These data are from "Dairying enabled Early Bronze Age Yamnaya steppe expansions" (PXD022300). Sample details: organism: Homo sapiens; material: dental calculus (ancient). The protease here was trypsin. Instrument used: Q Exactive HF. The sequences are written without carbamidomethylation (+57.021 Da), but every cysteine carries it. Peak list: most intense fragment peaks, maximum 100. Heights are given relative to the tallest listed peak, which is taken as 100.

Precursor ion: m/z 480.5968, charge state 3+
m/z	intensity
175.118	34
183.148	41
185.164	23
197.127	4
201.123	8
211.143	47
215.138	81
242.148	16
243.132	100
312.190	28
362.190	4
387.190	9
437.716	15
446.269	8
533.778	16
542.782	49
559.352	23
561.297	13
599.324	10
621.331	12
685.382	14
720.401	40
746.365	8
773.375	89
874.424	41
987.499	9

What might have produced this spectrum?
LELPLTPDEKER, 99%

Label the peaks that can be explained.
175.118 → y1
183.148 → internal-LP-CO
211.143 → internal-LP
215.138 → a2
243.132 → b2
312.190 → internal-PLT
362.190 → y9+++
387.190 → y6++
437.716 → y7++
533.778 → y9-H2O++
542.782 → y9++
561.297 → y4
599.324 → y10++
773.375 → y6
874.424 → y7
987.499 → y8